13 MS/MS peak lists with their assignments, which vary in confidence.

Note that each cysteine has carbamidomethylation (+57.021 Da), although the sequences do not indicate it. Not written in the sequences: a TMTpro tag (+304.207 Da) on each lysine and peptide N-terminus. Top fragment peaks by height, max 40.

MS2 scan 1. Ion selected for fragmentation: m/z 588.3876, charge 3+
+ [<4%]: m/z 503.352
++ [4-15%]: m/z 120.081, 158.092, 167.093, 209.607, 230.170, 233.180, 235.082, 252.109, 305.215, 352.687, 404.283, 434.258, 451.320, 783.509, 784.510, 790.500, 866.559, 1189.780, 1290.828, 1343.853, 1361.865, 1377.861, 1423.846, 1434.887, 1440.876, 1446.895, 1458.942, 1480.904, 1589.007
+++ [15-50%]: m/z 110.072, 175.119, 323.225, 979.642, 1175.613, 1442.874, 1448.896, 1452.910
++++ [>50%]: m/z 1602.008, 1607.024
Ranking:
* EKLPITALLR as its M+1 isotope - secure, 99%
Theoretical neutral mass: 1761.1373 Da | Neutral mass: 1762.141 Da (M+1 peak) | Order not shown by the fragments: P4-I5
Fragment assignments: y1 = 175.119 | y7 = 783.509 | b1 = 434.258 | b2 = 866.559 | b3 = 979.642 | b5 = 1189.780 | b6 = 1290.828 | b7 = 1361.865 | y1-NH3 = 158.092 | b7-H2O = 1343.853 | whole tag = 305.215 | y7 M+1 = 784.510

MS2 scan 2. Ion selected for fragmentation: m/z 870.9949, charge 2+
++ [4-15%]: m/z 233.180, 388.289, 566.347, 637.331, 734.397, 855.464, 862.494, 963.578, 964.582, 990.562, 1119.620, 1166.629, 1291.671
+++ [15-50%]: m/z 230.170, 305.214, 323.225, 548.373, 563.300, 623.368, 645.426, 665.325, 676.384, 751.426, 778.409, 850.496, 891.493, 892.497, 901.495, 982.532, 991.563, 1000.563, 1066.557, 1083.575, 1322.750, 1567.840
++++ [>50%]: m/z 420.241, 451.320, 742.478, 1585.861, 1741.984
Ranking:
* N(+0.98)NMIIVQGDK - probable, 95%
Theoretical neutral mass: 1739.9737 Da | Neutral mass: 1739.975 Da | Order not shown by the fragments: N2-M3
Fragment assignments: y1 = 451.320 | y2 = 566.347 | y3 = 623.368 | y4 = 751.426 | y5 = 850.496 | y6 = 963.578 | b1 = 420.241 | b3 = 665.325 | b4 = 778.409 | b5 = 891.493 | b6 = 990.562 | y4-NH3 = 734.397 | a3 = 637.331 | whole tag = 305.214 | y6 M+1 = 964.582

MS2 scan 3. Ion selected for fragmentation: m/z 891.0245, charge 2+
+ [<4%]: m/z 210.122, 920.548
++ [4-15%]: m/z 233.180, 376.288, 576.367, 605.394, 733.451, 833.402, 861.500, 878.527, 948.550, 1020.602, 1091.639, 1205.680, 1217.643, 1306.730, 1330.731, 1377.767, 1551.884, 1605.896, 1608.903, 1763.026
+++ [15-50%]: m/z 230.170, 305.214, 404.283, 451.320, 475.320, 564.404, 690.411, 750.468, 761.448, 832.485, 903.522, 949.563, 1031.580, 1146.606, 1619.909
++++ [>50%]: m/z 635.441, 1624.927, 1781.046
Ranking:
* VATNAAAQN(+0.98)AIK - secure, 99%
Theoretical neutral mass: 1780.0340 Da | Neutral mass: 1780.034 Da | Order not shown by the fragments: none
Fragment assignments: y1 = 451.320 | y2 = 564.404 | y3 = 635.441 | y4 = 750.468 | y5 = 878.527 | y6 = 949.563 | y7 = 1020.602 | y8 = 1091.639 | y9 = 1205.680 | y10 = 1306.730 | y11 = 1377.767 | b1 = 404.283 | b2 = 475.320 | b3 = 576.367 | b4 = 690.411 | b5 = 761.448 | b6 = 832.485 | b7 = 903.522 | b8 = 1031.580 | b9 = 1146.606 | b10 = 1217.643 | b11 = 1330.731 | y5-NH3 = 861.500 | a1 = 376.288 | a5 = 733.451 | precursor = 1781.046 | whole tag = 305.214

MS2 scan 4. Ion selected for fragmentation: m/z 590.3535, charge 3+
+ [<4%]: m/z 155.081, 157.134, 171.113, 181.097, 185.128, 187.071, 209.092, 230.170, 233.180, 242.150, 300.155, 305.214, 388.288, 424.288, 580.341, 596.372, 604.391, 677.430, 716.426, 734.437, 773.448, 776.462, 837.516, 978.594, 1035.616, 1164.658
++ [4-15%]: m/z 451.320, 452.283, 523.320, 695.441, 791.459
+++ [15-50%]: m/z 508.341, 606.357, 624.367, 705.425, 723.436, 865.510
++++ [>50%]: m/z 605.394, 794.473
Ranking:
* FATVAAIGEPGK - secure, 99%
Theoretical neutral mass: 1768.0380 Da | Neutral mass: 1768.039 Da | Order not shown by the fragments: none
Fragment assignments: y1 = 451.320 | y2 = 508.341 | y3 = 605.394 | y4 = 734.437 | y5 = 791.459 | b1 = 452.283 | b2 = 523.320 | b3 = 624.367 | b4 = 723.436 | b5 = 794.473 | b6 = 865.510 | b7 = 978.594 | b8 = 1035.616 | b9 = 1164.658 | y4-H2O = 716.426 | y5-H2O = 773.448 | b3-H2O = 606.357 | b4-H2O = 705.425 | b5-H2O = 776.462 | a1 = 424.288 | a3 = 596.372 | a4 = 695.441 | a6 = 837.516 | int PG = 155.081 | int AI-CO = 157.134 | int VA = 171.113 | int AI = 185.128 | int GE = 187.071 | int VAA = 242.150 | int IGE = 300.155 | whole tag = 305.214

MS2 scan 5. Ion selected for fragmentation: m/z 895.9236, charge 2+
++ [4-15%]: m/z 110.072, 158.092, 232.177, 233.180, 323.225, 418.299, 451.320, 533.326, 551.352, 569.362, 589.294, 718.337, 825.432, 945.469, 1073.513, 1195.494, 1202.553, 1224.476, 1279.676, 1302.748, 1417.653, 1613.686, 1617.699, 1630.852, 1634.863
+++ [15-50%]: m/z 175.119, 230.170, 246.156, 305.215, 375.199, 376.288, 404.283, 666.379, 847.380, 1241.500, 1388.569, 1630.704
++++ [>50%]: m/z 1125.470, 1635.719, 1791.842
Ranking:
* VFN(+0.98)YDEEVDEAR - secure, 99%
Theoretical neutral mass: 1789.8331 Da | Neutral mass: 1789.833 Da | Order not shown by the fragments: Y4-D5, V8-D9
Fragment assignments: y1 = 175.119 | y2 = 246.156 | y3 = 375.199 | y5 = 589.294 | y6 = 718.337 | y7 = 847.380 | y9 = 1125.470 | b1 = 404.283 | b2 = 551.352 | b3 = 666.379 | b6 = 1073.513 | b7 = 1202.553 | y1-NH3 = 158.092 | a1 = 376.288 | whole tag = 305.215

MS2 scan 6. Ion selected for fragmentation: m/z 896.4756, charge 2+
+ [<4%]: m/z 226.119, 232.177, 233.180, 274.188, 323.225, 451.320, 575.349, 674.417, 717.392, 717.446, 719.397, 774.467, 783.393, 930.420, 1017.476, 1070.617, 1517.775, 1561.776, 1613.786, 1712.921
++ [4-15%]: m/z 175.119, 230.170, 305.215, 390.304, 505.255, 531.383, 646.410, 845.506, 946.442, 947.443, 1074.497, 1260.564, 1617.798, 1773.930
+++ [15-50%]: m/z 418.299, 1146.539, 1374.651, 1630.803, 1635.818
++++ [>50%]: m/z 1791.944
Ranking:
* ILDAGAPQSEGCIR as its M+1 isotope - secure, 99%
Theoretical neutral mass: 1789.9317 Da | Neutral mass: 1790.937 Da (M+1 peak) | Order not shown by the fragments: P7-Q8, S9-E10, G11-I13
Fragment assignments: y1 = 175.119 | y4 = 505.255 | y8 = 946.442 | y9 = 1017.476 | y10 = 1074.497 | y12 = 1260.564 | b1 = 418.299 | b2 = 531.383 | b3 = 646.410 | b4 = 717.446 | b5 = 774.467 | b6 = 845.506 | b8 = 1070.617 | a1 = 390.304 | int GAP = 226.119 | whole tag = 305.215 | y8 M+1 = 947.443

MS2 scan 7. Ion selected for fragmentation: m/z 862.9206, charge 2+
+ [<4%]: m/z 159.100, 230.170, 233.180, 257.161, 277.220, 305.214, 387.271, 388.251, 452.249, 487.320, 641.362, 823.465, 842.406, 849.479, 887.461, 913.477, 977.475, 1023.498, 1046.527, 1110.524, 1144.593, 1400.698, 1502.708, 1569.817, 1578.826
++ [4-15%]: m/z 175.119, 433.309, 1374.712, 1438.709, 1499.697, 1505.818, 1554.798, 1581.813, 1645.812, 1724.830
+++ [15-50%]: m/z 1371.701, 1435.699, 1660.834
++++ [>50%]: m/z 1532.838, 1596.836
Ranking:
* M(+15.99)VSGM(+31.99)YMGELVR - outside chance, 20%
* M(+15.99)VSGMYM(+31.99)GELVR - outside chance, 15%
Too few site-determining ions to place the modification firmly.
Neutral mass: 1723.827 Da
Fragment assignments (first sequence): y1 = 175.119 | y3 = 387.271 | b1 = 452.249 | y2-NH3 = 257.161 | b2-CH4SO = 487.320 | precursor = 1724.830 | whole tag = 305.214

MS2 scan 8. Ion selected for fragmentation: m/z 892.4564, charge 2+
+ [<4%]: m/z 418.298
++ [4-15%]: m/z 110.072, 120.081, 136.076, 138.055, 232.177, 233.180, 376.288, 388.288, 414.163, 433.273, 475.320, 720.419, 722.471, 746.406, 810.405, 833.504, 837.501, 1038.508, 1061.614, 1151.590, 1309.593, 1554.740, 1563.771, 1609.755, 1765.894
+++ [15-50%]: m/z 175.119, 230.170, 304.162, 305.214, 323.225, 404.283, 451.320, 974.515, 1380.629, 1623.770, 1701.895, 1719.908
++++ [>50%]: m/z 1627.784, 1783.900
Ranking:
* VAGM(+31.99)DVELTVEER - probable, 85%
Theoretical neutral mass: 1782.8994 Da | Neutral mass: 1782.898 Da | Order not shown by the fragments: G3-D5, V6-E7, T9-E11
Fragment assignments: y1 = 175.119 | y2 = 304.162 | y6 = 746.406 | y8 = 974.515 | y11 = 1309.593 | y12 = 1380.629 | b1 = 404.283 | b2 = 475.320 | b5 = 810.405 | b7 = 1038.508 | b8 = 1151.590 | a1 = 376.288 | precursor = 1783.900 | whole tag = 305.214

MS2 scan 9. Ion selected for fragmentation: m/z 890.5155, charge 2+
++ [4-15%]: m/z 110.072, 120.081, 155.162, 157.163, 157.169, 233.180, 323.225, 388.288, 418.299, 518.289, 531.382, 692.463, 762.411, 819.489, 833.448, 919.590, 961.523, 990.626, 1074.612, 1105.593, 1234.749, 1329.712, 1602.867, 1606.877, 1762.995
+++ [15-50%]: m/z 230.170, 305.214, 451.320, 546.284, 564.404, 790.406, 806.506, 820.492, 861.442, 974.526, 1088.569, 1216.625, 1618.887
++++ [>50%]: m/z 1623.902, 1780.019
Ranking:
* D(-18.01)GSPFALNQLK - uncertain, 45%
* DGS(-18.01)PFALNQLK - uncertain, 45%
Too few site-determining ions to place the modification firmly.
Neutral mass: 1779.016 Da
Fragment assignments (first sequence): y1 = 451.320 | y2 = 564.404 | y3 = 692.463 | y4 = 806.506 | y5 = 919.590 | y6 = 990.626 | y8 = 1234.749 | b3 = 546.284 | b5 = 790.406 | b6 = 861.442 | b7 = 974.526 | b8 = 1088.569 | b9 = 1216.625 | b10 = 1329.712 | a3 = 518.289 | a5 = 762.411 | a6 = 833.448 | precursor = 1780.019 | F immonium = 120.081 | whole tag = 305.214

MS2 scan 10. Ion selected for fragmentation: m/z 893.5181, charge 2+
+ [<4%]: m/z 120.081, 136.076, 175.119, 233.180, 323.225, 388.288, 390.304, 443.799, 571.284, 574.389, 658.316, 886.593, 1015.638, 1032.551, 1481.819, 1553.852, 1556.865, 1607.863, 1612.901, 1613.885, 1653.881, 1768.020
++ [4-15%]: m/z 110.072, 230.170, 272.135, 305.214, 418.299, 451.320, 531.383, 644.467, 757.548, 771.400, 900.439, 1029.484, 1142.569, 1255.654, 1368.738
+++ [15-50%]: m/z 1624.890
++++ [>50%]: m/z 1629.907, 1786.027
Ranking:
* LLLLEELSLADN(-17.03)R - favoured, 70%
Neutral mass: 1785.022 Da
Fragment assignments: y1 = 175.119 | y2 = 272.135 | y5 = 571.284 | y6 = 658.316 | y7 = 771.400 | y8 = 900.439 | y9 = 1029.484 | y10 = 1142.569 | y11 = 1255.654 | y12 = 1368.738 | b1 = 418.299 | b2 = 531.383 | b3 = 644.467 | b4 = 757.548 | b5 = 886.593 | b6 = 1015.638 | a1 = 390.304 | precursor = 1786.027 | whole tag = 305.214

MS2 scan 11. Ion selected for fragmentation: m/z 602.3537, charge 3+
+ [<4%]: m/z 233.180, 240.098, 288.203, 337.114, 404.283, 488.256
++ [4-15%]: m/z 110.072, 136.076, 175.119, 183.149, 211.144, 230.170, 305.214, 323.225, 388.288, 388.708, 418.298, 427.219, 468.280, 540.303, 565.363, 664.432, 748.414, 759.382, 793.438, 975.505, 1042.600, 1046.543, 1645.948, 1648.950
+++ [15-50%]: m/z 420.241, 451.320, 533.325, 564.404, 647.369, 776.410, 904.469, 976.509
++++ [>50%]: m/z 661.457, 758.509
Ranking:
* DLNEQAAPPLK as its M+1 isotope - secure, 99%
Theoretical neutral mass: 1803.0387 Da | Neutral mass: 1804.039 Da (M+1 peak) | Order not shown by the fragments: none
Fragment assignments: y1 = 451.320 | y2 = 564.404 | y3 = 661.457 | y4 = 758.509 | b1 = 420.241 | b2 = 533.325 | b3 = 647.369 | b4 = 776.410 | b5 = 904.469 | b6 = 975.505 | b7 = 1046.543 | b4-NH3 = 759.382 | a4 = 748.414 | int PL-CO = 183.149 | int PL = 211.144 | whole tag = 305.214 | b6 M+1 = 976.509

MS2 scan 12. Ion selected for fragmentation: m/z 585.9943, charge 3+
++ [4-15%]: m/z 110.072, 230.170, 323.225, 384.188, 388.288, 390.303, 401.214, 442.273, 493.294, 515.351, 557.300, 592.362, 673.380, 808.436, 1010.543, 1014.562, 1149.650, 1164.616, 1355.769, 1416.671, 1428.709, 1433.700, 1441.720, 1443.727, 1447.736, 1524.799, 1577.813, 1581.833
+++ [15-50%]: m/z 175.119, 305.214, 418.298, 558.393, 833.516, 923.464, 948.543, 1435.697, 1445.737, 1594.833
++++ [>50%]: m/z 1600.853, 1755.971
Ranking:
* STVTDDKPER - secure, 99%
Theoretical neutral mass: 1754.9660 Da | Neutral mass: 1754.961 Da | Order not shown by the fragments: S1-T2, T4-D5, P8-E9
Fragment assignments: y1 = 175.119 | y3 = 401.214 | y4 = 833.516 | y5 = 948.543 | y7 = 1164.616 | b2 = 493.294 | b3 = 592.362 | b5 = 808.436 | b6 = 923.464 | b7 = 1355.769 | y3-NH3 = 384.188 | precursor = 1755.971 | whole tag = 305.214

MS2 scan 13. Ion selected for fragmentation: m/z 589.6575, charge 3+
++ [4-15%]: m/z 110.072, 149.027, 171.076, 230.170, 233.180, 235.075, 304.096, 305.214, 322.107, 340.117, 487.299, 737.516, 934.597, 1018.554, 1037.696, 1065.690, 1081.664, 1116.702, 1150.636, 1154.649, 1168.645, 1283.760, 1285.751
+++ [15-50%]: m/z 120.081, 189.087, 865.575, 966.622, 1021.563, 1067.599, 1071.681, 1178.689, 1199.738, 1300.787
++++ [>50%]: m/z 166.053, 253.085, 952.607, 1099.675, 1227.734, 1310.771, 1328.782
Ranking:
* KGASFQTVSSM(+15.99) - secure, 99%
Theoretical neutral mass: 1765.9530 Da | Neutral mass: 1765.951 Da | Order not shown by the fragments: G2-A3
Fragment assignments: y1 = 166.053 | y2 = 253.085 | y3 = 340.117 | b1 = 737.516 | b3 = 865.575 | b4 = 952.607 | b5 = 1099.675 | b6 = 1227.734 | b7 = 1328.782 | y2-CH4SO = 189.087 | y2-H2O = 235.075 | y3-H2O = 322.107 | b4-H2O = 934.597 | b5-H2O = 1081.664 | b7-H2O = 1310.771 | a5 = 1071.681 | a6 = 1199.738 | a7 = 1300.787 | F immonium = 120.081 | whole tag = 305.214

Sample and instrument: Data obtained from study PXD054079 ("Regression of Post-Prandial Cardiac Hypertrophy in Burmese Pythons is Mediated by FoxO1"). The biological source of the sample is Python bivittatus. Proteins were digested with trypsin. The spectra were recorded on Q Exactive HF-X. Processing: isotope clusters collapsed and converted to charge 1; other peaks left as measured.